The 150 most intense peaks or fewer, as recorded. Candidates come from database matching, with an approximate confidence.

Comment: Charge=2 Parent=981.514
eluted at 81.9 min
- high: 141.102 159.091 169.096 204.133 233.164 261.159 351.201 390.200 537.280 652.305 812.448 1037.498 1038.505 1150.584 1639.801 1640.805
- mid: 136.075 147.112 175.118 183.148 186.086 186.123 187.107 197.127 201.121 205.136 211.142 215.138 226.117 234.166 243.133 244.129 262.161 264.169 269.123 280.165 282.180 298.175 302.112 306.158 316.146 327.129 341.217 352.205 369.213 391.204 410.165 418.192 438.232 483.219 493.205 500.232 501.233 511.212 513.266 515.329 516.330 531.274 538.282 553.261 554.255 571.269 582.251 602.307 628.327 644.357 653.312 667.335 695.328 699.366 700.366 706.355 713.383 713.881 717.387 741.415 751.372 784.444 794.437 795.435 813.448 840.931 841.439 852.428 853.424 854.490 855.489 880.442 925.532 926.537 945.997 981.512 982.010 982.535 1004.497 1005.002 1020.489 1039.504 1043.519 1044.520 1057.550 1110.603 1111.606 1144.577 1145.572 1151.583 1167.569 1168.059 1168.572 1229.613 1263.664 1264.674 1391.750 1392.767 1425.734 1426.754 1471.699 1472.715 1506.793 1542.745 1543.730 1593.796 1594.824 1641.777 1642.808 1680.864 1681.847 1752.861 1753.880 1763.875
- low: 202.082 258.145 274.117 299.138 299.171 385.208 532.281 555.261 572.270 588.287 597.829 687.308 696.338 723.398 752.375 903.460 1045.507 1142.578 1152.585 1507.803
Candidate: APISSDKLIGQTVDWFGK (secure, 99%)
Modified residues: none
Theoretical neutral mass: 1961.0258 Da
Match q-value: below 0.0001
Protein match: Plastocyanin-like domain-containing protein (NITMOv2_3660, A0A0K2GHG0)
Annotation:
mz,ion
141.10,a2+
147.11,y1+
159.09,W immonium
169.10,b2+
183.15,int(PI-CO)
186.09,int(GQ)
186.12,y2-H2O+
187.11,y2-NH3+
201.12,int(IS)
204.13,y2+
205.14,y2+ M+1
211.14,int(PI)
244.13,int(DK)
264.17,b3-H2O+
274.12,int(DW-CO)
280.17,int(PIS-H2O)
282.18,b3+
298.18,int(PIS)
299.17,int(IGQ)
302.11,int(DW)
316.15,int(TVD)
341.22,a4+
351.20,y3+
352.21,y3+ M+1
369.21,b4+
385.21,int(PISS)
418.19,int(SSDK)
438.23,b5-H2O+
500.23,int(PISSD)
501.23,int(PISSD) M+1
537.28,y4+
538.28,y4+ M+1
553.26,b6-H2O+
571.27,b6+
572.27,b6+ M+1
597.83,b12-NH3++
628.33,int(PISSDK)
652.31,y5+
653.31,y5+ M+1
699.37,b7+
700.37,b7+ M+1
713.38,b14++
713.88,b14++ M+1
751.37,y6+
752.38,y6+ M+1
794.44,b8-H2O+
795.44,b8-H2O+ M+1
812.45,b8+
813.45,b8+ M+1
840.93,y15++
841.44,y15++ M+1
852.43,y7+
853.42,y7+ M+1
925.53,b9+
926.54,b9+ M+1
946.00,y17++
981.51,parent++
982.01,parent++ M+1
1020.49,y9-NH3+
1037.50,y9+
1038.51,y9+ M+1
1039.50,y9+ M+2
1110.60,b11+
1111.61,b11+ M+1
1150.58,y10+
1151.58,y10+ M+1
1152.59,y10+ M+2
1263.66,y11+
1264.67,y11+ M+1
1391.75,y12+
1425.73,b14+
1506.79,y13+
1507.80,y13+ M+1
1594.82,b15-NH3+
1680.86,y15+

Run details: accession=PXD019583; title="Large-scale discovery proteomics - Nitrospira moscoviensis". Species of origin: Nitrospira moscoviensis. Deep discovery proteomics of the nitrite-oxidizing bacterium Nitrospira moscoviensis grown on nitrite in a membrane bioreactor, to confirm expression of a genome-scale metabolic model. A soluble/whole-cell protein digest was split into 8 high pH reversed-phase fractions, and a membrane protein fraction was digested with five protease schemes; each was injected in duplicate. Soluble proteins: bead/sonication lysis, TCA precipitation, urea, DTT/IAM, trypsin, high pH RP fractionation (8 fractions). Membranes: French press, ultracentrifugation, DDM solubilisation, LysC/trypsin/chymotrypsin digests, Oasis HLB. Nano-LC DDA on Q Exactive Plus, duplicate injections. The sample: run type: fraction series; strain: M-1; genome: NZ_CP011801.1; material: cells; medium: NOB mineral salts medium with nitrite; setting: membrane bioreactor, steady state; extract: soluble protein fraction, high pH reversed-phase fractionated; fraction: high pH fraction 6. enzyme=trypsin.